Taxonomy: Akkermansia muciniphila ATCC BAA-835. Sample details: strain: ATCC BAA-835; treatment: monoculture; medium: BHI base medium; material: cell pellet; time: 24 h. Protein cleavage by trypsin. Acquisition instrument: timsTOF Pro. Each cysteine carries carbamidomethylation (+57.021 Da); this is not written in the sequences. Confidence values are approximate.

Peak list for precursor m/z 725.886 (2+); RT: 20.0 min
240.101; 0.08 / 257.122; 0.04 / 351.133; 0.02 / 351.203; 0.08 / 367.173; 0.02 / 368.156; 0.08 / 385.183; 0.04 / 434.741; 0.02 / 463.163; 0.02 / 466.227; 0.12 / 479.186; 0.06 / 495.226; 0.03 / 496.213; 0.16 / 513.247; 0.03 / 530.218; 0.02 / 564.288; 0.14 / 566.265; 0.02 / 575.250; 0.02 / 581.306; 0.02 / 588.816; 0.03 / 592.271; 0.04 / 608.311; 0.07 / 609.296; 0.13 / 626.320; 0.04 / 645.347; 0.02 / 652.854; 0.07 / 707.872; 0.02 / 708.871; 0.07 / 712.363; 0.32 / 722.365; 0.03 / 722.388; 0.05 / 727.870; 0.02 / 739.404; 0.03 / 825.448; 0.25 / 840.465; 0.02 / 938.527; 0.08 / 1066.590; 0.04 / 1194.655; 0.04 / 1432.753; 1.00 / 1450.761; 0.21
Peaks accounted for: 351.203 [y3 +GFK] | 466.227 [y4 +D] | 712.363 [y6 +FV] | 825.448 [y7 +I] | 938.527 [y8 +I] | 1066.590 [y9 +Q] | 1194.655 [y10 +Q] | 257.122 [b2 +QQ] | 385.183 [b3 +Q] | 513.247 [b4 +Q] | 626.320 [b5 +I] | 739.404 [b6 +I] | 588.816 [y10-H2O(2+)] | 652.854 [y11-H2O(2+)] | 240.101 [b2-NH3] | 367.173 [b3-H2O] | 368.156 [b3-NH3] | 495.226 [b4-H2O] | 496.213 [b4-NH3] | 608.311 [b5-H2O] | 609.296 [b5-NH3] | 722.388 [b6-NH3] | 1450.761 [precursor]
Proposed peptide: QQQQIIFVDGFK, firm, 99%
Modifications: none; Molecular formula: C67H103N17O19; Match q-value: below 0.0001; From protein: Sulfatase (Amuc_0953, B2UQQ0); Residues: 948-959; Measured neutral mass: 1449.757 Da